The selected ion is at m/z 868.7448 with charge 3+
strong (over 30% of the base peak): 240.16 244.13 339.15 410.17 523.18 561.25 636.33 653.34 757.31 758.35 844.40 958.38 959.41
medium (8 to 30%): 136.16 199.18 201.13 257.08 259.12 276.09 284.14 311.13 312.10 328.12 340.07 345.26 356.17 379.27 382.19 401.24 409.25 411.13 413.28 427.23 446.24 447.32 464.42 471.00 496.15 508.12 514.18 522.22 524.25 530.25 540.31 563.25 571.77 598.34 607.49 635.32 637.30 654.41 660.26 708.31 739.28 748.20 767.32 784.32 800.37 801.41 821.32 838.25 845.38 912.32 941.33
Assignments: 240.16 = b2 | 244.13 = y2 | 311.13 = a3 | 328.12 = y3-NH3 | 339.15 = b3 | 345.26 = y3 | 379.27 = y7++ | 382.19 = a4 | 410.17 = b4 | 411.13 = b4 isotope | 446.24 = y4 | 523.18 = b5 | 524.25 = b5 isotope | 561.25 = y5 | 636.33 = b6 | 637.30 = b6 isotope | 660.26 = y6 | 757.31 = y7 | 758.35 = y7 isotope | 844.40 = y8 | 845.38 = y8 isotope | 958.38 = y9 | 959.41 = y9 isotope
First choice: (pyro)-QQVALLM(ox)QM(ox)TAEESANSPVDTTPK - 0.99
Mods: cyclisation to pyroglutamate on the N-terminus, oxidation on M7 and oxidation on M9 | Elemental formula: C108H178N28O42S2 | Mass error: +1.2 ppm | Share of listed intensity explained: 57% | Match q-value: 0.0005 | Protein: Ankyrin repeat domain-containing protein 11 (Ankrd11, E9Q4F7) | Taxon: Mus musculus | Order taken from the database: Q1-Q2, M7-A15, P23-K24

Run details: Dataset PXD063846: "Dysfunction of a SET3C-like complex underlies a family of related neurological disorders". Sample from Mus musculus. Sample details: material: cells; treatment: bait: wild-type EGFP-ANKRD11. Enzymatic digestion was performed using trypsin. The data were collected using HCD fragmentation. MS2 resolution: low (0.5 m/z tolerance).